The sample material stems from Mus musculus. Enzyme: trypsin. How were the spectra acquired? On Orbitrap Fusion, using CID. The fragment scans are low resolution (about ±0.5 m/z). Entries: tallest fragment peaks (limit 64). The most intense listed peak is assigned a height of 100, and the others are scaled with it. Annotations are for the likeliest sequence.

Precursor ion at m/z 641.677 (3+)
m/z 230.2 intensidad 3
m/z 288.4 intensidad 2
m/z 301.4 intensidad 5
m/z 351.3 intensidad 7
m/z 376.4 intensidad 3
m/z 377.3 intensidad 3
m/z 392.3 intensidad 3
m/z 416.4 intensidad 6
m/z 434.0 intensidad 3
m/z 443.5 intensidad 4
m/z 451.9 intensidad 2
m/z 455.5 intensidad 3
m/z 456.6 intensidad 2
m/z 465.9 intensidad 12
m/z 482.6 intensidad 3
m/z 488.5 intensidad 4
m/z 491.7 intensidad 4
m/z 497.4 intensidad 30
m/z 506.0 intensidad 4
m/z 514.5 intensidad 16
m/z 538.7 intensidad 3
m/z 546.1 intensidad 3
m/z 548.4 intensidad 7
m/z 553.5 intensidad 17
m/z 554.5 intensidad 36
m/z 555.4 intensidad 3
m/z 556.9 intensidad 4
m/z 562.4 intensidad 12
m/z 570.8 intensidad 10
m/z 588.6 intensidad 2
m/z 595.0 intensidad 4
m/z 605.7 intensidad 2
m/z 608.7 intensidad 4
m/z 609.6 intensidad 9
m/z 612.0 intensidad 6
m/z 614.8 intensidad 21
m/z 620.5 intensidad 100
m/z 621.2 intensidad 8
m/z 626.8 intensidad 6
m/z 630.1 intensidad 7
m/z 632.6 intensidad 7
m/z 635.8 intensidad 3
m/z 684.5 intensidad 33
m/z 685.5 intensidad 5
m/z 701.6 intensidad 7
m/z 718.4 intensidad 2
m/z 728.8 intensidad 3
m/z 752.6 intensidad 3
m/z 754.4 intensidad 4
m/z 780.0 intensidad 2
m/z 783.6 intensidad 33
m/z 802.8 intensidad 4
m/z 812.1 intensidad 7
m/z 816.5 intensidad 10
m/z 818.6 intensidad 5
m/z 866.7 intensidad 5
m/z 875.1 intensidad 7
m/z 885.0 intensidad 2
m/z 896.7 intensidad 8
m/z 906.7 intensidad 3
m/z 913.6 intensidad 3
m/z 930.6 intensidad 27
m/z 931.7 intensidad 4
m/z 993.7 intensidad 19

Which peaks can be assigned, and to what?
620.5 -> b10²⁺ | 554.5 -> b4 or y9²⁺ | 783.6 -> y6 | 684.5 -> y5 | 497.4 -> y8²⁺ | 930.6 -> b7 | 993.7 -> y8 | 553.5 -> y4 | 514.5 -> b8²⁺ | 465.9 -> b7²⁺ | 816.5 -> b6 | 570.8 -> b9²⁺ | 896.7 -> y7 | 701.6 -> b5 | 812.1 -> y14²⁺ | 875.1 -> b14²⁺ | 416.4 -> y3 | 301.4 -> b1 | 818.6 -> b13²⁺ | 931.7 -> b7 iso1 | 455.5 -> b3 | 288.4 -> y2

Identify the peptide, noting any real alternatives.
1. [+229.1629]-APGVM[+15.9949]DNPLVMHQLR [0.98]

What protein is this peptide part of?
Myosin-6 (Myh6, Q02566), residues 682 to 696.